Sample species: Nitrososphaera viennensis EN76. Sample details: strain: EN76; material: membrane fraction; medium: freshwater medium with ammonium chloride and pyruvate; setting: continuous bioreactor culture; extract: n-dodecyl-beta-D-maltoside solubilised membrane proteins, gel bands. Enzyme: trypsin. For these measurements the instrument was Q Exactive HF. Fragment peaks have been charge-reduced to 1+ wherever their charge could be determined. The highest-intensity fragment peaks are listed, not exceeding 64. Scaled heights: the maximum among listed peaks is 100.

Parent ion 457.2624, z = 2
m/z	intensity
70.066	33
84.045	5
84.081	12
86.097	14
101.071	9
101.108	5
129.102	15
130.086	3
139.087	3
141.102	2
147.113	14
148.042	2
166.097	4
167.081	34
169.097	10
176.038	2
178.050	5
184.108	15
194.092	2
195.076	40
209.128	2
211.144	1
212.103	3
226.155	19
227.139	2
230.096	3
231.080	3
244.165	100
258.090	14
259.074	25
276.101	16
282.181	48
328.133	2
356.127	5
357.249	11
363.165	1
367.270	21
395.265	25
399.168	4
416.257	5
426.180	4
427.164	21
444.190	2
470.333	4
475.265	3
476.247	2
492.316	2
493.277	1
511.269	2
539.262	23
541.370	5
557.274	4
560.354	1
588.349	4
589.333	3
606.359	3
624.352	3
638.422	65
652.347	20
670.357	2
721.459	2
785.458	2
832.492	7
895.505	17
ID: QM[Oxidation]PALIPK
Conf.: 0.99
Close rivals: none
PTMs: oxidation on M2
Formula: C41H72N10O11S
Precursor error: -0.0 ppm
Explained intensity: 74%
Cleavages seen: 7 of 7
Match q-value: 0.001
Peptide ends: one end was not made by the enzyme
Residues whose order the peaks leave open: none
Matched peaks: 70.066 (P immonium), 84.045 (Q-NH3 immonium), 84.081 (K-NH3 immonium), 86.097 (L/I immonium), 101.071 (a1), 101.108 (K immonium), 129.102 (y1-H2O), 130.086 (y1-NH3), 141.102 (PA-CO internal), 147.113 (y1), 169.097 (PA internal), 211.144 (IP internal), 212.103 (b2-CH4SO), 226.155 (y2-H2O), 227.139 (y2-NH3), 244.165 (y2), 258.090 (b2-H2O), 259.074 (b2-NH3), 276.101 (b2), 282.181 (PAL internal), 356.127 (b3-NH3), 357.249 (y3), 395.265 (PALI internal), 426.180 (b4-H2O), 427.164 (b4-NH3), 444.190 (b4), 470.333 (y4), 492.316 (PALIP internal), 493.277 (b5-CH4SO), 539.262 (b5-H2O), 541.370 (y5), 557.274 (b5), 606.359 (b6-CH4SO), 638.422 (y6), 652.347 (b6-H2O), 670.357 (b6), 721.459 (y7-CH4SO), 785.458 (y7)